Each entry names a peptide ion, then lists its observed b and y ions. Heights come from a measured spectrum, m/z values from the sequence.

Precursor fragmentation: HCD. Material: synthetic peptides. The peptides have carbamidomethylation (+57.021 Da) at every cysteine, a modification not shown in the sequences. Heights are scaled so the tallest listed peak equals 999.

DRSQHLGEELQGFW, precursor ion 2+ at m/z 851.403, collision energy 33
205.097	330	y_1
272.135	30	b_2
352.166	170	y_2
359.167	20	b_3
397.699	70	b_7++
409.187	20	y_3
462.220	230	b_8++
487.226	100	b_4
526.741	999	b_9++
537.246	40	y_4
583.283	330	b_10++
624.285	250	b_5
647.313	350	b_11++
675.823	500	b_12++
737.369	250	b_6
749.358	70	b_13++
794.390	60	b_7
923.433	90	b_8
1052.476	150	b_9
1165.560	100	b_10
1293.618	40	b_11
1350.640	50	b_12

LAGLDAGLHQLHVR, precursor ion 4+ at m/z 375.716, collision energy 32
175.119	450	y_1
185.128	190	b_2
206.127	20	y_3++
242.150	100	b_3
263.821	30	y_6+++
274.187	220	y_2
301.515	20	y_7+++
320.523	20	y_8+++
326.698	10	y_5++
344.202	20	y_9+++
395.228	979	y_6++
411.246	420	y_3
451.770	110	y_7++
470.261	20	b_5
480.280	320	y_8++
515.799	490	y_9++
524.330	619	y_4
573.312	549	y_10++
629.854	50	y_11++
652.389	999	y_5
658.365	130	y_12++
663.370	20	b_13++
789.448	709	y_6
902.532	70	y_7
959.553	140	y_8
1030.590	40	y_9
1145.617	30	y_10

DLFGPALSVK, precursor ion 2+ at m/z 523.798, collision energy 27
147.113	30	y_1
229.118	669	b_2
246.181	20	y_2
307.697	300	y_6++
333.213	90	y_3
336.208	20	y_7++
376.187	80	b_3
409.742	320	y_8++
433.208	60	b_4
446.297	40	y_4
466.284	10	y_9++
517.334	20	y_5
614.387	390	y_6
671.409	979	y_7
818.477	999	y_8

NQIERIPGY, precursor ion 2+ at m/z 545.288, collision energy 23
182.081	150	y_1
243.109	629	b_2
336.155	999	y_3
356.193	170	b_3
377.714	30	b_6++
424.237	20	y_7++
426.240	50	b_7++
449.239	50	y_4
454.751	60	b_8++
485.235	30	b_4
488.267	50	y_8++
605.341	110	y_5
641.337	70	b_5
734.383	500	y_6
754.421	819	b_6
847.467	879	y_7